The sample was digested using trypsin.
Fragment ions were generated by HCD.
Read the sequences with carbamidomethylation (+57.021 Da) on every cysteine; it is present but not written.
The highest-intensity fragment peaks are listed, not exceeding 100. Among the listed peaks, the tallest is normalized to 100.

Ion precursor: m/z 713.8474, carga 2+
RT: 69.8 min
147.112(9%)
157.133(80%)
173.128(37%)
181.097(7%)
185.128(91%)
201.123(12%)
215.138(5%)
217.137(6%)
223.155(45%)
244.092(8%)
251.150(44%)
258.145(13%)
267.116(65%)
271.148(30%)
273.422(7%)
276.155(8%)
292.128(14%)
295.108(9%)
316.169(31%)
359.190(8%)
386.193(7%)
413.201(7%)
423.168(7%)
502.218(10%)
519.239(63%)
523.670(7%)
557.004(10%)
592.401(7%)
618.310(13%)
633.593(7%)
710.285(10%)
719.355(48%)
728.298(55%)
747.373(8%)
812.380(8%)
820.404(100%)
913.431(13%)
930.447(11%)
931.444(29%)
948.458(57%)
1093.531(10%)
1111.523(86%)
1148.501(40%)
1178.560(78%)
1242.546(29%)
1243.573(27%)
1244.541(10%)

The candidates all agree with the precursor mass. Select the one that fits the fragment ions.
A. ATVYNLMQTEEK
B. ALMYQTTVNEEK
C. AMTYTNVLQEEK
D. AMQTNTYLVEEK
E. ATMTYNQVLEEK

B - ALMYQTTVNEEK.

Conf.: 0.99
Annotated peaks: 147.11 is y1+, 157.13 is a2+, 173.13 is TV-CO internal, 185.13 is b2+, 201.12 is TV internal, 244.09 is NE internal, 258.15 is y2-H2O+, 267.12 is MY-CO internal, 276.16 is y2+, 292.13 is YQ internal, 295.11 is MY internal, 316.17 is b3+, 423.17 is MYQ internal, 502.22 is y4-NH3+, 519.24 is y4+, 618.31 is y5+, 719.36 is y6+, 820.40 is y7+, 930.45 is y8-H2O+, 931.44 is y8-NH3+, 948.46 is y8+, 1111.52 is y9+